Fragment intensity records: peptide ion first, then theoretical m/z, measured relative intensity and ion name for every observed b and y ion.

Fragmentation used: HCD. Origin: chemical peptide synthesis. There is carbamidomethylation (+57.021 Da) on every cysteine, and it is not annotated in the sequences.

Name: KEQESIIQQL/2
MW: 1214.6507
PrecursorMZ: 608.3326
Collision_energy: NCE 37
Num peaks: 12
132.102 25 y1
258.145 11 b2
260.160 20 y2
301.643 2 b5²⁺
386.203 15 b3
388.219 2 y3
515.246 17 b4
542.785 2 b9²⁺
602.278 35 b5
715.362 100 b6
828.446 36 b7
956.505 8 b8

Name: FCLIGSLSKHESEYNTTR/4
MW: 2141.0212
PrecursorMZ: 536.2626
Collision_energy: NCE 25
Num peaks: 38
175.119 5 y1
276.167 9 y2
308.106 55 b2
327.664 15 y5²⁺
377.214 29 y3
421.190 17 b3
424.885 1 b11³⁺
435.701 2 y7²⁺
453.896 10 b12³⁺
488.907 2 y12³⁺
491.257 56 y4
496.910 13 b13³⁺
517.918 5 y13³⁺
534.274 4 b4
551.264 14 b14³⁺
568.752 7 y9²⁺
572.303 2 b10²⁺
574.620 37 y15³⁺
589.279 7 b15³⁺
612.315 100 y16³⁺
622.961 2 b16³⁺
632.799 4 y10²⁺
636.824 3 b11²⁺
654.321 31 y5
665.658 63 y17³⁺
676.315 29 y11²⁺
678.328 6 b6
680.340 5 b12²⁺
744.861 22 b13²⁺
776.374 10 y13²⁺
783.363 10 y6
804.884 70 y14²⁺
826.393 4 b14²⁺
861.426 14 y15²⁺
870.395 5 y7
883.414 7 b15²⁺
999.438 2 y8
1136.497 2 y9

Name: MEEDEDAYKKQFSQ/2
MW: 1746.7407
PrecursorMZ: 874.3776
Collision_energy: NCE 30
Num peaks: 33
147.076 39 y1
234.108 51 y2
261.090 100 b2
381.177 15 y3
390.133 27 b3
500.267 3 y8²⁺
505.160 31 b4
509.235 7 y4
557.780 6 y9²⁺
622.301 21 y10²⁺
634.202 9 b5
637.330 46 y5
679.815 19 y11²⁺
684.293 10 b11²⁺
744.336 56 y12²⁺
749.229 16 b6
757.827 17 b12²⁺
765.425 48 y6
801.343 18 b13²⁺
808.857 26 y13²⁺
820.267 14 b7
928.489 30 y7
983.330 7 b8
999.526 32 y8
1111.425 3 b9
1114.553 24 y9
1239.520 13 b10
1243.595 17 y10
1358.622 13 y11
1367.578 11 b11
1487.665 11 y12
1514.647 7 b12
1601.679 3 b13

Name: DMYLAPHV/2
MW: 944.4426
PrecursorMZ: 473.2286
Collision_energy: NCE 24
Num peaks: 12
118.086 10 y1
247.075 51 b2
255.145 17 y2
350.195 24 y6²⁺
352.198 48 y3
410.138 29 b3
414.689 3 b7²⁺
415.715 3 y7²⁺
423.235 44 y4
523.222 5 b4
536.319 66 y5
699.382 100 y6

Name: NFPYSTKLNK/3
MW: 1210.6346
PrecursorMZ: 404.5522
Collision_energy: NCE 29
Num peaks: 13
147.113 30 y1
261.156 15 y2
262.119 9 b2
302.195 5 y5²⁺
345.711 13 y6²⁺
374.240 17 y3
427.243 51 y7²⁺
475.769 100 y8²⁺
502.335 6 y4
549.303 2 y9²⁺
603.382 16 y5
690.414 78 y6
853.478 45 y7

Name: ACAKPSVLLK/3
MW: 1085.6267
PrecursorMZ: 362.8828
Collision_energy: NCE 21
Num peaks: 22
147.113 10 y1
187.144 2 y3²⁺
216.107 1 b4²⁺
232.075 17 b2
260.197 8 y2
264.634 1 b5²⁺
303.112 3 b3
328.721 8 y6²⁺
357.684 1 b7²⁺
373.281 11 y3
392.768 5 y7²⁺
414.226 1 b8²⁺
428.287 33 y8²⁺
431.207 1 b4
472.349 3 y4
508.302 100 y9²⁺
559.381 4 y5
615.292 4 b6
656.434 61 y6
714.360 6 b7
784.529 2 y7
827.444 5 b8

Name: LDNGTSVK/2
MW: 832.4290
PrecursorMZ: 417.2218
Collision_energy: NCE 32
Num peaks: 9
147.113 20 y1
229.118 9 b2
246.181 8 y2
333.213 12 y3
343.161 2 b3
434.261 5 y4
491.282 36 y5
605.325 100 y6
720.352 7 y7

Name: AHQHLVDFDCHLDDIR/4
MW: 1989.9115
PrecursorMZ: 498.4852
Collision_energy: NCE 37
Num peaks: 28
175.119 19 y1
209.103 20 b2
237.614 8 b4²⁺
288.203 100 y2
294.156 7 b5²⁺
337.162 17 b3
343.690 2 b6²⁺
384.704 6 y6²⁺
401.204 5 b7²⁺
403.230 9 y3
464.719 7 y7²⁺
474.221 29 b4
518.257 16 y4
522.232 4 y8²⁺
532.251 3 b9²⁺
587.305 6 b5
595.767 5 y9²⁺
631.341 25 y5
653.280 7 y10²⁺
686.373 2 b6
702.814 2 y11²⁺
768.400 10 y6
801.400 3 b7
928.431 6 y7
1043.458 5 y8
1063.496 2 b9
1190.526 2 y9
1305.553 1 y10

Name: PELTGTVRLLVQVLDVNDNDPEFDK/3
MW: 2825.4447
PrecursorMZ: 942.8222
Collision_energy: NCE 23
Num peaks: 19
147.113 17 y1
227.103 43 b2
262.140 25 y2
340.187 22 b3
409.208 16 y3
590.358 19 b11²⁺
635.304 86 y5
654.388 80 b12²⁺
703.922 100 b13²⁺
760.464 20 b14²⁺
817.977 84 b15²⁺
864.373 20 y7
979.400 18 y8
1080.641 20 b10
1093.443 81 y9
1096.582 15 b20²⁺
1179.710 32 b11
1307.539 53 y11
1420.623 35 y12

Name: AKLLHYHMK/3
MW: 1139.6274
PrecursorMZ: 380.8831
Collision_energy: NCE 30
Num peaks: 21
147.113 51 y1
200.139 20 b2
208.110 1 y3²⁺
278.153 43 y2
282.187 5 b5²⁺
289.641 7 y4²⁺
313.223 8 b3
358.171 100 y5²⁺
414.713 36 y6²⁺
415.212 69 y3
426.307 2 b4
432.248 8 b7²⁺
471.255 50 y7²⁺
535.302 21 y8²⁺
563.366 8 b5
578.276 63 y4
715.334 56 y5
726.430 5 b6
828.419 28 y6
863.489 2 b7
941.503 12 y7